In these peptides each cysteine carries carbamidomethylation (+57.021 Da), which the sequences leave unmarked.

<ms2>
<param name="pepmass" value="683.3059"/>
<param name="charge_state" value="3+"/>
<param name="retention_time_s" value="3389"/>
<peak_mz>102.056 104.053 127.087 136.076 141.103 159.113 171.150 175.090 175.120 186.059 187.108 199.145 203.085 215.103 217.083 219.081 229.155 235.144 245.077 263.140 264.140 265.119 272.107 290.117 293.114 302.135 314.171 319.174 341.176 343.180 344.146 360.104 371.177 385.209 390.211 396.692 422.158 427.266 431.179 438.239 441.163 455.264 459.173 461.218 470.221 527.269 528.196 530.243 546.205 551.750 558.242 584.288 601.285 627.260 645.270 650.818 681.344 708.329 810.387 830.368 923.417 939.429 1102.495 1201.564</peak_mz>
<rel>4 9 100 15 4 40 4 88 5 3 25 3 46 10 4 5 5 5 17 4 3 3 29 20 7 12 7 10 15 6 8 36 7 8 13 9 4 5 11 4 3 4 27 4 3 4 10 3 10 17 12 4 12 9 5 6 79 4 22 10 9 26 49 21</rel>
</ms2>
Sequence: AMSVDEDVVYEEPGHAGSR [99%]
Modified residues: none
Chemical formula: C85H130N24O33S
Intensity explained: 80%
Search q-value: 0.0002
Order not shown by the fragments: A1-M2, D5-E6, G17-S18
Fragment ions: 175.090 a2; 681.344 y7; 1102.495 y10; 203.085 b2; 159.113 SV-CO internal; 360.104 DED internal; 272.107 b3-H2O; 459.173 VDED internal; 939.429 y9; 187.108 SV internal; 810.387 y8; 1201.564 y11; 290.117 b3; 245.077 DE internal; 551.750 y10++; 341.176 y7++; 136.076 immonium Y; 390.211 y4; 601.285 y11++; 302.135 SVD internal; 431.179 SVDE internal; 215.103 VD internal; 830.368 y15++; 319.174 y3; 923.417 y17++; 104.053 immonium M; 396.692 y8-H2O++; 344.146 VDE internal; 293.114 YE internal; 314.171 DVV internal; 371.177 b4-H2O; 650.818 y12++; 219.081 MS internal; 235.144 VY-CO internal; 175.120 y1; 263.140 VY internal; 102.056 immonium E; 461.218 y9-H2O++; 422.158 YEE internal; 217.083 DE-CO internal; 708.329 y13++; 527.269 y5; 584.288 y6; 171.150 VV-CO internal; 265.119 YE-CO internal; 199.145 VV internal; 470.221 y9++; 264.140 y5++

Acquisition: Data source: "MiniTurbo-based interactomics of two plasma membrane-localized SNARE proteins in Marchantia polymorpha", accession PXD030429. Taxon: Marchantia polymorpha. Digested with trypsin. MS2 spectra: HCD, acquired on Q Exactive.